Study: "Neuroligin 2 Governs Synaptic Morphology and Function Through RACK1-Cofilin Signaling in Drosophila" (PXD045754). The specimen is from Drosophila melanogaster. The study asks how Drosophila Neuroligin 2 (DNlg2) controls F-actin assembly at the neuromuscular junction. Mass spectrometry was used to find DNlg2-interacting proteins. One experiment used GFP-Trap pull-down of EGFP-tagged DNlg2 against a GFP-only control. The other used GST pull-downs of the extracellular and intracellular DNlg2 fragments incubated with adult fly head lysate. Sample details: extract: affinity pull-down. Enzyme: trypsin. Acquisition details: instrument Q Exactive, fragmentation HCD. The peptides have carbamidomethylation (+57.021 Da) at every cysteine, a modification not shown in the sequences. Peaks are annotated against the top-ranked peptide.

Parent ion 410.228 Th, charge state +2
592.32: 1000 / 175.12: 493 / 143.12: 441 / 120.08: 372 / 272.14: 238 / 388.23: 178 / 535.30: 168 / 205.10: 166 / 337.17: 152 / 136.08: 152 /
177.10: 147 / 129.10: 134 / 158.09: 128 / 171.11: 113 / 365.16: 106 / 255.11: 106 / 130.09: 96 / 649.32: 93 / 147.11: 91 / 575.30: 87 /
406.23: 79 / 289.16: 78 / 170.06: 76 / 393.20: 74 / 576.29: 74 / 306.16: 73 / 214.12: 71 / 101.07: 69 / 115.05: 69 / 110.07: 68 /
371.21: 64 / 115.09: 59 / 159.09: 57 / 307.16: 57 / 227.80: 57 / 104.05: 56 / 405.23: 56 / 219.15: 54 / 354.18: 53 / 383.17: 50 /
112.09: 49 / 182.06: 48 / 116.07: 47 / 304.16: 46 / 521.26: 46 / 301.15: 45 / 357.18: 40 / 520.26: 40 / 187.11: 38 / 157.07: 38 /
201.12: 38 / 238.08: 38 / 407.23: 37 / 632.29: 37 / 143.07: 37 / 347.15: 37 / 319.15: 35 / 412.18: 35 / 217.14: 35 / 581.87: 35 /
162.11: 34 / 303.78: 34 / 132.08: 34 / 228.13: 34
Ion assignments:
- y1+, 175.12
- y2+, 289.16
- y3+, 388.23
- y4+, 535.30
- y5+, 592.32
- b2+, 115.05
- b3+, 228.13
- y1-NH3+, 158.09
- y2-NH3+, 272.14
- y3-NH3+, 371.21
- y5-NH3+, 575.30
- internal GI-CO, 143.12
- internal GI, 171.11
- internal GF-CO, 177.10
- internal GF, 205.10
- internal VN, 214.12
- internal GFV, 304.16
- immonium R-NH3, 112.09
- immonium F, 120.08
Candidates, best first:
1. GGIGFVNR	high
Elemental formula: C36H58N12O10
From protein: Krueppel homolog 2 (Kr-h2, Q9V447)
Protein positions: 257-264
Protein's organism: Drosophila melanogaster
Order not shown by the fragments: none